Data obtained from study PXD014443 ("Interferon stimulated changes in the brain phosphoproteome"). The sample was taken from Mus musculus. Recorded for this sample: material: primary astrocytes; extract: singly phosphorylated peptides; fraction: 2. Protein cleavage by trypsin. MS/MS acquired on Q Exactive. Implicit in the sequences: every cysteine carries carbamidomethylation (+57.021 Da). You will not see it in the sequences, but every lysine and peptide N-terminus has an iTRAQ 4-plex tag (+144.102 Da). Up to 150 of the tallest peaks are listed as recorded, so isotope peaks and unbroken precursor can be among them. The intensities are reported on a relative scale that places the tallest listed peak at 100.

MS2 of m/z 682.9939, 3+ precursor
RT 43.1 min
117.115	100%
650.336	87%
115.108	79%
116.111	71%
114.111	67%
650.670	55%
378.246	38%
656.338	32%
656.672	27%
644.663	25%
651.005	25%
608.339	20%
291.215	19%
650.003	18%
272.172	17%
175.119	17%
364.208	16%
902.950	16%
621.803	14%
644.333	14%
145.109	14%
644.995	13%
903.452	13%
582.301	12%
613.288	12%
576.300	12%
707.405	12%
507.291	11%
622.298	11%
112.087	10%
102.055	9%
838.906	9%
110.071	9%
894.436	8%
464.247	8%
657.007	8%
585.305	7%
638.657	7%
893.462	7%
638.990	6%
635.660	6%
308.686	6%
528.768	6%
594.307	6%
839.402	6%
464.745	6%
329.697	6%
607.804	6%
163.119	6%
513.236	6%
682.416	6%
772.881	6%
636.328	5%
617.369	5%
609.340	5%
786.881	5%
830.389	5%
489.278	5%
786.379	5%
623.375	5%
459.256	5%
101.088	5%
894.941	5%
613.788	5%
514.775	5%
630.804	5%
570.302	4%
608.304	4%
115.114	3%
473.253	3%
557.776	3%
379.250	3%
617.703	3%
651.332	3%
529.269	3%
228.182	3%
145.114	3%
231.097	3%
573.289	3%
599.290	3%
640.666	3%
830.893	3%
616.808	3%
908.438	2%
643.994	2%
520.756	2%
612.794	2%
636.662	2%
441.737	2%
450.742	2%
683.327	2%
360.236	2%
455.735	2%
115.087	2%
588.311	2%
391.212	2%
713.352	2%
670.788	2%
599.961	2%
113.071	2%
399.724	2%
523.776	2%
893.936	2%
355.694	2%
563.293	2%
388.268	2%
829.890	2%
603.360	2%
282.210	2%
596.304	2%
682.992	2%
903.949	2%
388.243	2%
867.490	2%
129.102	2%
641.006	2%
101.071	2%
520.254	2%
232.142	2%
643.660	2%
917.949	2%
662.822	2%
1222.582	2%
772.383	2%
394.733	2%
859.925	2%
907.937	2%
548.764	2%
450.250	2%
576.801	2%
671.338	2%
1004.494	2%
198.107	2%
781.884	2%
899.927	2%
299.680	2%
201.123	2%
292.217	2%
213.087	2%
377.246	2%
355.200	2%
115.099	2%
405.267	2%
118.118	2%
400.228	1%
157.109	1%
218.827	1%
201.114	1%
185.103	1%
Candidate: SRNRS[Phospho]AEEGEVTESK
Certainty: near certain
Elemental formula: C73[13C]6H136N25[15N]2O34P | Monoisotopic mass: 2045.9623 Da | Precursor error: -1.2 ppm | Matched intensity: 59% | Bond coverage: 11 of 14 | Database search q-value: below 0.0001 | Protein: 182 kDa tankyrase-1-binding protein (Tnks1bp1, P58871) | Taxon: Mus musculus | Residues whose order the peaks leave open: N3-R4, A6-E7, G9-E10
Fragment ions: 102.055 imm. E, 112.087 imm. R-NH3, 114.111 tag reporter, 115.108 tag reporter, 115.114 tag reporter, 116.111 tag reporter, 117.115 tag reporter, 118.118 tag reporter+i, 145.109 cleaved tag, 201.123 int VT, 213.087 int TE-H2O, 231.097 int TE, 232.142 b1, 291.215 y1, 292.217 y1+i, 329.697 b4²⁺, 360.236 y2-H2O, 364.208 b5-H3PO4²⁺, 378.246 y2, 379.250 y2+i, 388.243 b2, 399.724 b6-H3PO4²⁺, 400.228 b6-H3PO4²⁺+i, 464.247 b7-H3PO4²⁺, 464.745 b7-H3PO4²⁺+i, 489.278 y3-H2O, 507.291 y3, 513.236 b7²⁺, 528.768 b8-H3PO4²⁺, 529.269 b8-H3PO4²⁺+i, 608.339 y4, 609.340 y4+i, 621.803 b10-H3PO4²⁺, 650.336 precursor-H3PO4³⁺, 650.670 precursor-H3PO4³⁺+i, 651.005 precursor-H3PO4³⁺+2i, 670.788 b10²⁺, 671.338 b11-H3PO4²⁺, 682.992 precursor³⁺, 683.327 precursor³⁺+i, 707.405 y5, 786.379 b13-H3PO4²⁺, 786.881 b13-H3PO4²⁺+i, 829.890 b14-H3PO4²⁺, 893.462 y7, 1004.494 y8-H2O, 1222.582 y10